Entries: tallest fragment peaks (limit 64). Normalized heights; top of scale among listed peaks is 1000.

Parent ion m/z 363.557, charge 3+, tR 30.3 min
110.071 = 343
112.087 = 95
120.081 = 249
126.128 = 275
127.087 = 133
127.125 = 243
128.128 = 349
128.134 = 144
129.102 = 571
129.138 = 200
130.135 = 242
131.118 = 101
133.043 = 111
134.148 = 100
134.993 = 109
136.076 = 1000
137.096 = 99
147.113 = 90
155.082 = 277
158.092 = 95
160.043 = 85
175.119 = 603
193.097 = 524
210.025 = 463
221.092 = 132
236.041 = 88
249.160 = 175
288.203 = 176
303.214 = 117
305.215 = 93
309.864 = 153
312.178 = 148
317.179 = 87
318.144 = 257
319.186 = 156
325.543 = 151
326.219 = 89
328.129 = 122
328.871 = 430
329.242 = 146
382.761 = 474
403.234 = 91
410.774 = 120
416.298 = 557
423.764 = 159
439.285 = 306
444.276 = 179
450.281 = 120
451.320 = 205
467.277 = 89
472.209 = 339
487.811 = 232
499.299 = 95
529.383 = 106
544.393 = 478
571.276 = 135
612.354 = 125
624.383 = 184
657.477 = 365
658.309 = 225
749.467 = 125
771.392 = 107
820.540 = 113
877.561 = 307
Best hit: NPGYIKLRK (0.80) / NPGYLKLRK (0.20)
Labelled peaks, taking the likeliest candidate:
- 112.087: imm R-NH3
- 129.102: y(1)-H2O
- 136.076: imm Y
- 147.113: y(1)
- 303.214: y(2)
- 318.144: internal PGY
- 325.543: y(8)³⁺
- 329.242: y(5)²⁺
- 410.774: y(6)²⁺
- 416.298: y(3)
- 439.285: y(7)²⁺
- 487.811: y(8)²⁺
- 544.393: y(4)
- 657.477: y(5)
- 820.540: y(6)
- 877.561: y(7)

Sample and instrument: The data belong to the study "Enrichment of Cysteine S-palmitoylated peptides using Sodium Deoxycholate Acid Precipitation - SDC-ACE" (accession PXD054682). The study's record names Acyrthosiphon pisum and Mus musculus. Conditions of this sample: material: tissue membrane protein fraction (pooled TMT mix of six tissues); tmt channels: kidney, heart, brain, liver, brown adipose tissue, white adipose tissue (2 replicates each), tissue mixture; extract: SDC-ACE enriched de-palmitoylated peptides; method: TMTpro labelling, high pH RP fractionation, Orbitrap Exploris 480, HCD; fraction: high pH fraction 03. Protease for the digest: trypsin. Peptide fragmentation: HCD.